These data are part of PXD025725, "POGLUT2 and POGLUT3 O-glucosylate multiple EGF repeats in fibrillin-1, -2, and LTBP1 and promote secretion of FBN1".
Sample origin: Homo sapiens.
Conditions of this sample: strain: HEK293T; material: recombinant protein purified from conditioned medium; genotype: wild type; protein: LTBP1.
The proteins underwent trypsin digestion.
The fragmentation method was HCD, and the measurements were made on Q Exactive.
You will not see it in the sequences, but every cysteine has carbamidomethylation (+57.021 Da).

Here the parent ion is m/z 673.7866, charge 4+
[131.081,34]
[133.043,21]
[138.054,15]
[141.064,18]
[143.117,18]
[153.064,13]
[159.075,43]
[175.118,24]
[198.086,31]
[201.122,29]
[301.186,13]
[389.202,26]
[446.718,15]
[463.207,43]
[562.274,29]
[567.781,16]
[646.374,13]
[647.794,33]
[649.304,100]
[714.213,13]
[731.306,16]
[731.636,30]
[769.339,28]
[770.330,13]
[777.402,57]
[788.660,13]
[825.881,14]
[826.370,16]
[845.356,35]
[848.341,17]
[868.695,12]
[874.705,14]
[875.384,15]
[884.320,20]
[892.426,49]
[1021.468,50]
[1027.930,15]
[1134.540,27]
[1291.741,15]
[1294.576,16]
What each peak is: 175.12 = y1, 463.21 = y3, 562.27 = y4, 649.30 = y5, 777.40 = y6, 389.20 = y6++, 892.43 = y7, 446.72 = y7++, 1021.47 = y8, 1134.54 = y9, 567.78 = y9++, 1294.58 = y10, 647.79 = y10++, 769.34 = y12++, 825.88 = y13++, 1027.93 = y16++, 731.31 = y17+++, 788.66 = y19+++, 845.36 = y21+++, 159.08 = b2, 141.06 = b2-H2O, 198.09 = b3-H2O, 131.08 = a2, 133.04 = Imm-C(cam), 731.64 = y17+++ M+1
Rank 1: ASGLGDHCEDINECLEDKSVCQR, probability 99%
Calculated monoisotopic mass: 2691.1323 Da
Precursor mass error: -5.6 ppm
Share of listed intensity explained: 77%
Species: Homo sapiens
Residues whose order the peaks leave open: A1-S2, G3-L4, G5-D6, C8-D10, N12-E13, C21-Q22